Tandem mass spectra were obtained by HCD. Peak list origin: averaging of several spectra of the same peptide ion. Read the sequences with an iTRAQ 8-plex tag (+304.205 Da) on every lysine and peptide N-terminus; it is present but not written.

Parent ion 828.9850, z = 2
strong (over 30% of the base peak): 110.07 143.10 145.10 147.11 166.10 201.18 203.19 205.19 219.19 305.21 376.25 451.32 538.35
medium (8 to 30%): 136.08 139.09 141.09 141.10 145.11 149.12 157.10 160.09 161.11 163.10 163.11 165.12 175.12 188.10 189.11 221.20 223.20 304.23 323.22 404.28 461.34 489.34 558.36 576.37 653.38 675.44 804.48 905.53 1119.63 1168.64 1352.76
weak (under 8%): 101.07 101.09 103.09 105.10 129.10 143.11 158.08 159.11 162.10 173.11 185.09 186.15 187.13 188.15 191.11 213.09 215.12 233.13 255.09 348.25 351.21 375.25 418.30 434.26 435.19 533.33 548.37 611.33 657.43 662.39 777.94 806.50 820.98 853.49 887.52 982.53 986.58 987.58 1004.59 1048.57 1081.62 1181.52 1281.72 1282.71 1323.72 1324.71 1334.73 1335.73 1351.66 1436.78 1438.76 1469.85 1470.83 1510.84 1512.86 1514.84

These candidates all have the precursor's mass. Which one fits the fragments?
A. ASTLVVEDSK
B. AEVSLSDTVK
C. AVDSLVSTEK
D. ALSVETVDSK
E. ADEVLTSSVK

D, sequence ALSVETVDSK. b and y ions matched: 7 for A, 5 for B, 4 for C, 16 for D and 3 for E.

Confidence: confident, 99%
Peak identities:
451.32	y1+
538.35	y2+
653.38	y3+
853.49	y5+
982.53	y6+
1081.62	y7+
1168.64	y8+
1281.72	y9+
376.25	b1+
489.34	b2+
576.37	b3+
675.44	b4+
804.48	b5+
905.53	b6+
1004.59	b7+
1119.63	b8+
558.36	b3-H2O+
657.43	b4-H2O+
887.52	b6-H2O+
986.58	b7-H2O+
348.25	a1+
461.34	a2+
548.37	a3+
305.21	cleaved tag
1282.71	y9+ isotope